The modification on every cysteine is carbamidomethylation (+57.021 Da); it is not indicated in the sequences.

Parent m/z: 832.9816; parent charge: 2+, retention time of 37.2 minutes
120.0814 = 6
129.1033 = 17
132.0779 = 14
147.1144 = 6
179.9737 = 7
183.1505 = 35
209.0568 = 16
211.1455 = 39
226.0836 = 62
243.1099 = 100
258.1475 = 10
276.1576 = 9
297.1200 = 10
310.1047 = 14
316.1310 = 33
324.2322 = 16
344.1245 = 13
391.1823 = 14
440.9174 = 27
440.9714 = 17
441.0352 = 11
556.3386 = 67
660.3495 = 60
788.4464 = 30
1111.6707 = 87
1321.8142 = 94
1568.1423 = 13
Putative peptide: NQTPLPLIKPYAGPR, 0.90
Calculated mass: 1663.9410 Da
Mass error: +4.6 ppm
Bonds covered: 5 of 14
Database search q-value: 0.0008
Residues the ladder does not order: N1-Q2, P4-L5, P6-I8, P10-R15
Interpreted peaks: 183.1505 int(PL-CO); 211.1455 int(PL); 226.0836 b2-NH3; 243.1099 b2; 324.2322 int(LPL); 556.3386 y10++; 660.3495 y6; 788.4464 y7; 1111.6707 y10; 1321.8142 y12

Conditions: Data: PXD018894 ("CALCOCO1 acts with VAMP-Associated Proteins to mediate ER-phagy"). Species: Homo sapiens. Sample conditions: strain: Flp-In T-REx HEK293; material: cell lysate; genotype: stable expression of EGFP-CALCOCO1; treatment: bait: EGFP-CALCOCO1; extract: GFP immunoprecipitate. The digest was prepared with trypsin. Data were collected with HCD fragmentation on Q Exactive.